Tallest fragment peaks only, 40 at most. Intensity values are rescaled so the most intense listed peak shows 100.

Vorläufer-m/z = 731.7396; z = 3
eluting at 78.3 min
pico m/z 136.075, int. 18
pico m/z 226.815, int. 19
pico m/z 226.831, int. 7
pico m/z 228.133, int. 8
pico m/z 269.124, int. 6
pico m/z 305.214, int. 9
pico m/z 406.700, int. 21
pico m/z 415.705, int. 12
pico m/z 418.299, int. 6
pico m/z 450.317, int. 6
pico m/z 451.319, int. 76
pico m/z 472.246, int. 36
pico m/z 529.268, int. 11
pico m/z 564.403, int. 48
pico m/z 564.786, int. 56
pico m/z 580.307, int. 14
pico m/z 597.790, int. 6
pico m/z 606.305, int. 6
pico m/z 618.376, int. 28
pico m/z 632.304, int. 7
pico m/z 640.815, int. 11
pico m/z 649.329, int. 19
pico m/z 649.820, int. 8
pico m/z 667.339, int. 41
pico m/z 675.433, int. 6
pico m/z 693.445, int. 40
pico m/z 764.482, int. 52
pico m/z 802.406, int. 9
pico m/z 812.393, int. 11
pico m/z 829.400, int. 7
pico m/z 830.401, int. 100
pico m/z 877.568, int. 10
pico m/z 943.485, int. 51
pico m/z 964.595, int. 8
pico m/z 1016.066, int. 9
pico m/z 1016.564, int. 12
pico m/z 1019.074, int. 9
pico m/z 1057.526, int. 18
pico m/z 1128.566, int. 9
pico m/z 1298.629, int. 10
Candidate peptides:
- [TMTpro]-SGMSYINATSIAEIK[TMTpro], 0.99
PTMs: a TMTpro tag on the N-terminus and a TMTpro tag on K15
Chemical formula: C84[13C]14H163N19[15N]4O30S
Calculated mass: 2192.2008 Da
Error: -1.7 ppm
Intensity explained: 66%
Bond coverage: 12 of 14
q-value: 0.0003
Stretches of unproven order: S1-M3
Ion assignments:
m/z 136.075: imm. Y
m/z 228.133: IN internal
m/z 305.214: intact tag
m/z 451.319: y1
m/z 564.403: y2
m/z 580.307: b3
m/z 649.329: b4-H2O
m/z 667.339: b4
m/z 675.433: y3-H2O
m/z 693.445: y3
m/z 764.482: y4
m/z 802.406: a5
m/z 812.393: b5-H2O
m/z 830.401: b5
m/z 877.568: y5
m/z 943.485: b6
m/z 964.595: y6
m/z 1057.526: b7
m/z 1128.566: b8
m/z 1298.629: b10-H2O

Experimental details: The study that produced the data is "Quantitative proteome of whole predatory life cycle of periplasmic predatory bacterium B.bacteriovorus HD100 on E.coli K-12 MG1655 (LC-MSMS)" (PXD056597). The biological source of the sample is Bdellovibrio bacteriovorus HD100. Conditions of this sample: strain: HD100 and K-12 MG1655; material: cell pellet; genotype: wild type; medium: Ca/HEPES buffer. Protease: trypsin. The measurements were made on Orbitrap Fusion Lumos.